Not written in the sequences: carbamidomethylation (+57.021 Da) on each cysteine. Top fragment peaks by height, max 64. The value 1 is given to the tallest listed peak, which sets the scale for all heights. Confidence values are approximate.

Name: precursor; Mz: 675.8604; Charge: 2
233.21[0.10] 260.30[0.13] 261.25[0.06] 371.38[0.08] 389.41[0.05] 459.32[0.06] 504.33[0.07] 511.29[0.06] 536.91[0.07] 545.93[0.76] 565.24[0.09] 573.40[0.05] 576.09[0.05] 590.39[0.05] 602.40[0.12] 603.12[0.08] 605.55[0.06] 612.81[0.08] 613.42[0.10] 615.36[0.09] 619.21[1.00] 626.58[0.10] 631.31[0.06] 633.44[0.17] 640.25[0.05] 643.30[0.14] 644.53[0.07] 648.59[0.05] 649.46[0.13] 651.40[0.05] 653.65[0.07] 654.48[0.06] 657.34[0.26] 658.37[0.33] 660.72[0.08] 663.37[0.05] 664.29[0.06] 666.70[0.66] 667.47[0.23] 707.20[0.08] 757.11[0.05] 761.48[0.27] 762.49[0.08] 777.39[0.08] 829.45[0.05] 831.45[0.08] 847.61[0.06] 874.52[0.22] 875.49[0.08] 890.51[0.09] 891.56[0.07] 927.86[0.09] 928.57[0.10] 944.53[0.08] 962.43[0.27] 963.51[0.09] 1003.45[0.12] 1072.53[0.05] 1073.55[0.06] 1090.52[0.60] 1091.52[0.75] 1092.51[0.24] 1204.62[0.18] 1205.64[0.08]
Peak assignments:
| m/z | ion |
|---|---|
| 233.21 | a_2 |
| 260.30 | y_2 |
| 371.38 | y_3-H2O |
| 389.41 | y_3 |
| 459.32 | b_4-H2O |
| 504.33 | y_4 |
| 545.93 | y_9^2 |
| 590.39 | b_5 |
| 602.40 | y_10^2 |
| 615.36 | y_5-H2O |
| 633.44 | y_5 |
| 666.70 | prec-H2O^2 |
| 761.48 | y_6 |
| 762.49 | y_6 iso1 |
| 829.45 | b_7-H2O |
| 847.61 | b_7 |
| 874.52 | y_7 |
| 875.49 | y_7 iso1 |
| 944.53 | b_8-H2O |
| 962.43 | b_8 |
| 963.51 | b_8 iso1 |
| 1003.45 | y_8 |
| 1072.53 | y_9-H2O |
| 1090.52 | y_9 |
| 1091.52 | b_9 |
| 1092.51 | b_9 iso1 |
| 1204.62 | b_10 |
| 1205.64 | b_10 iso1 |
Possible identities:
- FLSELKEDEIK: near certain, 99%
Modified residues: none | Error: -1.2 ppm | Cleavages seen: 10 of 10 | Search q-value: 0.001 | Order taken from the database: none

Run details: Sample species: Borreliella burgdorferi. The sample: run type: fraction series; strain: B31-5A4; material: cell lysate; medium: BSK-II medium; extract: glycerol gradient 10-40% fraction; fraction: fraction 1. Protein digestion was performed with trypsin. Mass spectrometer LTQ Orbitrap Velos, fragmentation CID. MS2 resolution: low (0.5 m/z tolerance).